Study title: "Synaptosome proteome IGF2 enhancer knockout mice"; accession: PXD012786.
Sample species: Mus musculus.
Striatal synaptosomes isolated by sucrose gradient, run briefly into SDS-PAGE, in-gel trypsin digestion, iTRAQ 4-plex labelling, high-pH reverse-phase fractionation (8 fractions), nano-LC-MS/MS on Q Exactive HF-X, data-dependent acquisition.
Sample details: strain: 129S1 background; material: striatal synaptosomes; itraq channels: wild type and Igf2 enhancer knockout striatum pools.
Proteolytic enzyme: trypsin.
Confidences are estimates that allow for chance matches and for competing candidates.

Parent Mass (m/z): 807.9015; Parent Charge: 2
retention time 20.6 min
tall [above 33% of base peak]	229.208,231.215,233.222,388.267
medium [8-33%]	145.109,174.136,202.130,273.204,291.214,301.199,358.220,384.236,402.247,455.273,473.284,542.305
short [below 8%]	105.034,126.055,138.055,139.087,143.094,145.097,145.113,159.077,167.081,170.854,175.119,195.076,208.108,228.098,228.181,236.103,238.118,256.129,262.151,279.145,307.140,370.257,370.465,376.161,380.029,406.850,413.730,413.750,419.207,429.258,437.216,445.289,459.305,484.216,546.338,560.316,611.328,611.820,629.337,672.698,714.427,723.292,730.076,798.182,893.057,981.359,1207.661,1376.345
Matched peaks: 291.214: y1 +K[+144.1021] | 388.267: y2 +P | 459.305: y3 +A | 546.338: y4 +S | 714.427: y6 +PA | 202.130: b1 +[+144.1021]-G | 301.199: b2 +V | 402.247: b3 +T | 473.284: b4 +A | 560.316: b5 +S | 370.257: y2-18 | 384.236: b3-18 | 455.273: b4-18 | 542.305: b5-18 | 629.337: b6-18 | 174.136: a1 | 273.204: a2 | 445.289: a4 | 159.077: int. AS | 238.118: int. PAS-18 | 256.129: int. PAS | 145.109: intact tag
Candidates:
1. [+144.1021]-GVTASSSS[+79.9663]PASAPK[+144.1021] (confidence 0.40)
2. [+144.1021]-GVTASS[+79.9663]SSPASAPK[+144.1021] (confidence 0.30)
3. [+144.1021]-GVTASSS[+79.9663]SPASAPK[+144.1021] (confidence 0.25)
The peaks do not settle the modification site.
Protein match: Neural cell adhesion molecule 1 (Ncam1, P13595) | Protein positions: 880-893 | Protein's organism: Mus musculus | Precursor neutral mass: 1613.788 Da